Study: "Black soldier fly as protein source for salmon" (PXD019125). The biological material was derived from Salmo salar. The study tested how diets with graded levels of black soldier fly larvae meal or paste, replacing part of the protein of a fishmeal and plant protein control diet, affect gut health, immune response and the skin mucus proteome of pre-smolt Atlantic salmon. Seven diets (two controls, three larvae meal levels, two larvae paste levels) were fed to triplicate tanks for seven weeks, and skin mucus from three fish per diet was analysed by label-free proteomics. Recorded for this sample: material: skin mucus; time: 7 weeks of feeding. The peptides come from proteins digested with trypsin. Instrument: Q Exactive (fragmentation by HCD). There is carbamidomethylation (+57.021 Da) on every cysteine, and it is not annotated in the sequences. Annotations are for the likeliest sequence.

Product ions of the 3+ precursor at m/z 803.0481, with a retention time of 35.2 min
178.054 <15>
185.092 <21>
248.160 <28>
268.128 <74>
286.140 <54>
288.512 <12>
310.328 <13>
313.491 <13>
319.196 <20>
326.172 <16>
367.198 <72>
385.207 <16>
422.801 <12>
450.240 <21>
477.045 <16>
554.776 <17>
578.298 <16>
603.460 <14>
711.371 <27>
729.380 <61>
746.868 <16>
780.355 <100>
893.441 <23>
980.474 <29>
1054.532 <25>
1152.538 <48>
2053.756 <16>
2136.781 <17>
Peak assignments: y2 = 248.160, y3 = 319.196, y4 = 450.240, y5 = 578.298, y7 = 780.355, y8 = 893.441, y9 = 980.474, b2 = 185.092, b3 = 286.140, b4 = 385.207, b7 = 729.380, b10 = 1054.532, b3-H2O = 268.128, b4-H2O = 367.198, b7-H2O = 711.371, internal-PLD = 326.172
ID: [Acetyl]-AATVKSEPLDSNGDSLSDQMATK [firm, 99%]
PTMs: acetylation on the N-terminus
Formula: C98H163N27O41S
Monoisotopic mass: 2406.1220 Da
Bond coverage: 12 of 22
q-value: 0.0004
Protein match: Serine protease FAM111A (LOC106594603, A0ABM3EAC6)
Protein positions: 2-24
Organism: Salmo salar
Measured neutral mass: 2406.122 Da